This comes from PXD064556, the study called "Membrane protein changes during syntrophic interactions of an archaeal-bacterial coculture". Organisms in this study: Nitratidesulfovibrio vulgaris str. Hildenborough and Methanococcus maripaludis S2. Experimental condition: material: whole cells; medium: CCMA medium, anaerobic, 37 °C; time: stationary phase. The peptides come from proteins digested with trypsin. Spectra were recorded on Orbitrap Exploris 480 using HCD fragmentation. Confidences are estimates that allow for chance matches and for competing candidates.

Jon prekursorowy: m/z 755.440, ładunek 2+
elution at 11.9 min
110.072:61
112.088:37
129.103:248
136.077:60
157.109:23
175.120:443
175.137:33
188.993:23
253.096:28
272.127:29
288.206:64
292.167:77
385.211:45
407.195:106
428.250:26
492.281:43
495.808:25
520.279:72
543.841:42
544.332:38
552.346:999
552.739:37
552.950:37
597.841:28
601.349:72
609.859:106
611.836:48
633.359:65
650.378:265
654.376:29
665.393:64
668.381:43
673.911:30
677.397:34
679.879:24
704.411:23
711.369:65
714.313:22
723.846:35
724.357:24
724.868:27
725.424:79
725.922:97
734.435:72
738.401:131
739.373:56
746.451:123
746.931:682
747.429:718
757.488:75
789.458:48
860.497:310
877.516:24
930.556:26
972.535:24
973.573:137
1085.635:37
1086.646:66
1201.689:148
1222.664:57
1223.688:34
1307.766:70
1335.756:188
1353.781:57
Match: YKDIIARPQHLR, probability 0.99
Modifications: none | Formula: C68H112N22O17 | Share of listed intensity explained: 76% | Bond coverage: 9 of 11 | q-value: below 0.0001 | From protein: Large ribosomal subunit protein eL21 (rpl21e, Q6M125) | Location: 82-93 | Species: Methanococcus maripaludis | Stretches of unproven order: P8-H10
Annotation: y1+ (175.120), y2+ (288.206), y5+ (650.378), y7+ (877.516), y8++ (495.808), y9++ (552.346), y10++ (609.859), y11++ (673.911), b2+ (292.167), b3+ (407.195), b4+ (520.279), b5+ (633.359), b6+ (704.411), b7+ (860.497), b10+ (1222.664), b10++ (611.836), b11+ (1335.756), b11++ (668.381), y1-H2O+ (157.109), y6-NH3+ (789.458), y8-NH3+ (973.573), y9-NH3+ (1086.646), y9-NH3++ (543.841), y10-NH3+ (1201.689), y10-NH3++ (601.349), y11-NH3++ (665.393), a4+ (492.281), a11+ (1307.766), parent-NH3++ (746.931), imm H (110.072), imm R-NH3 (112.088), imm Y (136.077), parent-NH3++ isotope (747.429)